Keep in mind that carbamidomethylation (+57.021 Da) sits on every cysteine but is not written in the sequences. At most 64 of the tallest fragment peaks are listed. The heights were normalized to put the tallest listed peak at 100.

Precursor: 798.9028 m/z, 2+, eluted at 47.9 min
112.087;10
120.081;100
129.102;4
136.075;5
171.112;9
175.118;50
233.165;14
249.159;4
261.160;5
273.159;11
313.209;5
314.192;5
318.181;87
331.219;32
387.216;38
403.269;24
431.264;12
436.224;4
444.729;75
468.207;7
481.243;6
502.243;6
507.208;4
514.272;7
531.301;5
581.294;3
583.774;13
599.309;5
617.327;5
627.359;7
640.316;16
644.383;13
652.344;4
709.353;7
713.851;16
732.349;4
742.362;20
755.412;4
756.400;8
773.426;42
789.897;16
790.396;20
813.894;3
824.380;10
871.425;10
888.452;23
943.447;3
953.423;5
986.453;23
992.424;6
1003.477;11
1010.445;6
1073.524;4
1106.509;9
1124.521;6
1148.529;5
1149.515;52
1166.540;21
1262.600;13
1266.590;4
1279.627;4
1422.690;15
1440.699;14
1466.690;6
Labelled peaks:
175.118	y(1)
331.219	y(2)
531.301	y(4)
644.383	y(5)
773.426	y(6)
387.216	y(6)(2+)
888.452	y(7)
444.729	y(7)(2+)
1003.477	y(8)
502.243	y(8)(2+)
1166.540	y(9)
583.774	y(9)(2+)
1279.627	y(10)
640.316	y(10)(2+)
713.851	y(11)(2+)
742.362	y(12)(2+)
171.112	b(2)
318.181	b(3)
431.264	b(4)
709.353	b(6)
824.380	b(7)
953.423	b(8)
1266.590	b(11)
1422.690	b(12)
313.209	y(2)-18
314.192	y(2)-17
514.272	y(4)-17
627.359	y(5)-17
755.412	y(6)-18
756.400	y(6)-17
871.425	y(7)-17
986.453	y(8)-17
1148.529	y(9)-18
1149.515	y(9)-17
1262.600	y(10)-17
1466.690	y(12)-17
403.269	a(4)
789.897	prec-18(2+)
790.396	prec-17(2+)
233.165	internal FI-28
261.160	internal FI
481.243	internal GFIY
507.208	internal IYDD
112.087	R-17 immonium
120.081	F immonium
136.075	Y immonium
Peptide matches:
- LGFIYDDELAERR, probability 99%
Modifications: none; Chemical formula: C71H109N19O23; Mass error: -2.1 ppm; Matched intensity: 90%; Bond coverage: 11 of 12; Measured neutral mass: 1595.791 Da; Order not shown by the fragments: A10-E11

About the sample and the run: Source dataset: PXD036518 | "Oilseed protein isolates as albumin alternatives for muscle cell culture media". Sample details: organism: Glycine max; material: soybean protein isolate; extract: alkaline extraction, acid precipitation, soluble at pH 7.2, ultrafiltration 3 kDa. Digestion protease: trypsin. Instrument: Orbitrap Exploris 480; fragmentation: HCD.